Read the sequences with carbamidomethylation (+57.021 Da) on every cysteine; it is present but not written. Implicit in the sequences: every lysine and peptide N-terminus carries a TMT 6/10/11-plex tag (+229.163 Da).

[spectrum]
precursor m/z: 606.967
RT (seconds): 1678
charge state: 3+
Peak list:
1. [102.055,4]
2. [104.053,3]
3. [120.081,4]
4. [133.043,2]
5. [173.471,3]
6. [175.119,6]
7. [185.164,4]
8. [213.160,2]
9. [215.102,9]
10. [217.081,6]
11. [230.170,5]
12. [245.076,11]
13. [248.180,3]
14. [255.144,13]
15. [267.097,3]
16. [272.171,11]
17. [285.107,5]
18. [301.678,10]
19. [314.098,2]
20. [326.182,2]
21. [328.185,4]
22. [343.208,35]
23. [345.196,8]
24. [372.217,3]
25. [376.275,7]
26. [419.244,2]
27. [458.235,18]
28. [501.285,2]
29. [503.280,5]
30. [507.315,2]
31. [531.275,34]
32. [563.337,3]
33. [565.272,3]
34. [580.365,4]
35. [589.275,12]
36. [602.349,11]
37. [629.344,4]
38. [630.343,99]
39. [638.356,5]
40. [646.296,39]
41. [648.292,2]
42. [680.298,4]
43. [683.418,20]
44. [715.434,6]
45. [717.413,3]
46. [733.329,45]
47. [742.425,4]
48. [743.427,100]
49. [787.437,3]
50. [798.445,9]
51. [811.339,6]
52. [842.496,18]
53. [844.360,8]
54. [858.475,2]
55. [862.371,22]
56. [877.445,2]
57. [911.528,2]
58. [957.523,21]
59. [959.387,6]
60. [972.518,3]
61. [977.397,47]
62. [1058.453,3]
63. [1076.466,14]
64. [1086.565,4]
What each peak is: 175.119 -> y1, 272.171 -> y2, 343.208 -> y3, 458.235 -> y4, 589.275 -> y5, 646.296 -> y6, 733.329 -> y7, 862.371 -> y8, 977.397 -> y9, 1076.466 -> y10, 345.196 -> b1, 531.275 -> b2, 630.343 -> b3, 743.427 -> b4, 842.496 -> b5, 957.523 -> b6, 1086.565 -> b7, 255.144 -> y2-NH3, 326.182 -> y3-NH3, 844.360 -> y8-H2O, 959.387 -> y9-H2O, 1058.453 -> y10-H2O, 503.280 -> a2, 602.349 -> a3, 715.434 -> a4, 185.164 -> int(VL-CO), 213.160 -> int(VL), 215.102 -> int(VD), 217.081 -> int(ES), 245.076 -> int(DE), 328.185 -> int(LVD), 102.055 -> imm. E, 104.053 -> imm. M, 230.170 -> cleaved tag
Ranking: {"DWVLVDESGMDAPR": "near certain, 99%"}
Monoisotopic mass: 1817.8821 Da | Cleavages seen: 13 of 13 | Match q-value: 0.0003 | Measured neutral mass: 1817.879 Da | Order taken from the database: none

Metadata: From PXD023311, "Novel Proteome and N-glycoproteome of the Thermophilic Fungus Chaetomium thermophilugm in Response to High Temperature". Sample source (organism): Thermochaetoides thermophila. The protein sample was treated with trypsin for digestion. Instrument = Q Exactive Plus; fragmentation = HCD.